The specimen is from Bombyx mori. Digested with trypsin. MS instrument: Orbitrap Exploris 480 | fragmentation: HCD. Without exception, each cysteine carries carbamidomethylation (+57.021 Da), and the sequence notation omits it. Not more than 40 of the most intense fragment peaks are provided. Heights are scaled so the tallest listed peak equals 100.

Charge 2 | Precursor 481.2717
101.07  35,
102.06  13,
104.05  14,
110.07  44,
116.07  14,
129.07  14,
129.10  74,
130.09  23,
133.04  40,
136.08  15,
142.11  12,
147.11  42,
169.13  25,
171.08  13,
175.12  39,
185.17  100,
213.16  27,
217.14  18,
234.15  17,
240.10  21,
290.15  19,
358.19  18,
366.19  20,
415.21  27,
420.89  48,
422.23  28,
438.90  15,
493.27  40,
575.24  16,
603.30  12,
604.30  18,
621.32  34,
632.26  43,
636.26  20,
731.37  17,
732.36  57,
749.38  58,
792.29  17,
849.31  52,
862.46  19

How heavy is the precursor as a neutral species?
In daltons, 960.529, from (m/z − 1.00728) × 2.

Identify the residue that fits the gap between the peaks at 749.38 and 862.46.
Spacing 113.08 -> leucine or isoleucine (L/I), residue mass 113.08.

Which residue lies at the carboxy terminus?
Lysine (K).

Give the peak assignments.
- 101.07: imm(Q)
- 129.10: y1-H2O
- 130.09: y1-NH3
- 147.11: y1
- 185.17: a2
- 213.16: b2
- 234.15: y2
- 366.19: y7-H2O 2+
- 422.23: y4
- 493.27: y5
- 604.30: y6-NH3
- 621.32: y6
- 731.37: y7-H2O
- 732.36: y7-NH3
- 749.38: y7
- 862.46: y8

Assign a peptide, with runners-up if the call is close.
VLQQASTSK
Match confidence: confident, 99%

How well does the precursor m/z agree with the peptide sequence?
m/z calculated: 481.2693. Resulting error: +5.0 ppm.